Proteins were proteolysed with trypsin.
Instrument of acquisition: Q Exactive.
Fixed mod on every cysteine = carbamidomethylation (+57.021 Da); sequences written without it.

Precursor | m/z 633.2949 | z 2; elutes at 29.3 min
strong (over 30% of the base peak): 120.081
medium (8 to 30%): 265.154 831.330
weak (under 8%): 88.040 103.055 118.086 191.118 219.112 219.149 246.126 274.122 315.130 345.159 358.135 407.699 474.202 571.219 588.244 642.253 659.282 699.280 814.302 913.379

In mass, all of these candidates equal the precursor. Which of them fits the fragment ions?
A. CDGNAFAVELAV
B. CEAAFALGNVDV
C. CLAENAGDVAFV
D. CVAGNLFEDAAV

Answer C: CLAENAGDVAFV. Matched b and y ion counts: 1 for A, 1 for B, 8 for C and 1 for D.

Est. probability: 99%
Peak annotations: 120.081 is immonium F, 265.154 is y2, 831.330 is b8, 191.118 is internal AF-CO, 345.159 is b3, 246.126 is a2, 118.086 is y1, 642.253 is b6-NH3, 219.112 is internal AF, 588.244 is b5, 659.282 is b6, 274.122 is b2, 814.302 is b8-NH3, 474.202 is b4, 913.379 is b9-NH3, 315.130 is internal AEN, 699.280 is b7-NH3, 358.135 is internal NAGD, 571.219 is b5-NH3, 88.040 is immonium D